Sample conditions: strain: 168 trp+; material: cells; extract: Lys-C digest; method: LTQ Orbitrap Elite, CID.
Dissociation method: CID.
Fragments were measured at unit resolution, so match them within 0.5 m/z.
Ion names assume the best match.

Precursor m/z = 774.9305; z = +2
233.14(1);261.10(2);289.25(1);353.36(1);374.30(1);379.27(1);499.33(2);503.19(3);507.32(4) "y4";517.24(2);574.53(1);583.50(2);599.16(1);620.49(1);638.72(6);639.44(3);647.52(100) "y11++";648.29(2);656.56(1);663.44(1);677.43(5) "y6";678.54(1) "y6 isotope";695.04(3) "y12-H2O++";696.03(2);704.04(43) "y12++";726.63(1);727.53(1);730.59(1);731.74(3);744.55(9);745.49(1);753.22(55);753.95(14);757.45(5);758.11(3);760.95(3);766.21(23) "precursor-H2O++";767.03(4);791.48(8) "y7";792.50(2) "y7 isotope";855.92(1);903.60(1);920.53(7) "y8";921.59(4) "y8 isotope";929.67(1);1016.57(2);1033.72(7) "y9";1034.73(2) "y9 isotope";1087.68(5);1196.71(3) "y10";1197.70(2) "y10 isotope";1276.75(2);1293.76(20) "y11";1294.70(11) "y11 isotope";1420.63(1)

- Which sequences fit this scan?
  [+43.0058]-VLPYLENGIGFRK
Probability correct: 0.85
Alternatives: none of these (0.15)